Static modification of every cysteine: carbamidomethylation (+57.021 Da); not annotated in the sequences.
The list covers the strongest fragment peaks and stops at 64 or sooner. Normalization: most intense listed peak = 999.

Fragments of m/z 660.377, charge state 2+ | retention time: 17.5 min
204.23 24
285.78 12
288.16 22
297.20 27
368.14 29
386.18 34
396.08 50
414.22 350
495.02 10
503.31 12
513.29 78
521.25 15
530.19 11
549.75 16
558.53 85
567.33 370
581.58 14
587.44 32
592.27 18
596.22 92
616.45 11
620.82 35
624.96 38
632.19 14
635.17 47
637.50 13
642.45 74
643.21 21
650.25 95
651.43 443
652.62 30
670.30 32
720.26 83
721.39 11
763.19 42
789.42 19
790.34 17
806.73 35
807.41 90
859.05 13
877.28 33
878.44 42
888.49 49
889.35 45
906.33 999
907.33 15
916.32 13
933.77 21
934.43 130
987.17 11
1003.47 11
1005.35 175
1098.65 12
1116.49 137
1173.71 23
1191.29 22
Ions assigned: 204.23: y2, 297.20: b3-H2O, 368.14: b4-H2O, 386.18: b4, 396.08: y4-H2O, 414.22: y4, 513.29: y5, 567.33: y11(2+), 624.96: y12(2+), 650.25: y6, 651.43: precursor-H2O(2+), 670.30: b7, 763.19: y7, 807.41: b8, 877.28: y8, 878.44: a9, 888.49: b9-H2O, 906.33: b9, 907.33: b9 iso1, 934.43: y9, 1005.35: y10, 1116.49: b11, 1173.71: b12
Top candidate: ADKAGNIHVPIGK
Posterior probability: 99%
Other possibilities: none found
Modifications: none
Chemical formula: C58H98N18O17

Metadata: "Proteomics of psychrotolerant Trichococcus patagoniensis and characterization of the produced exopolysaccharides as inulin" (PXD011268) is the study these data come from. The biological source of the sample is Trichococcus patagoniensis. Recorded for this sample: strain: DSM 18806T; material: cells; treatment: growth at 30 °C; extract: French press lysate, in-gel tryptic digest; fraction: gel slice c. The protein sample was treated with trypsin for digestion. Which instrument and fragmentation? LTQ Orbitrap and CID. Fragments were measured at unit resolution, so match them within 0.5 m/z.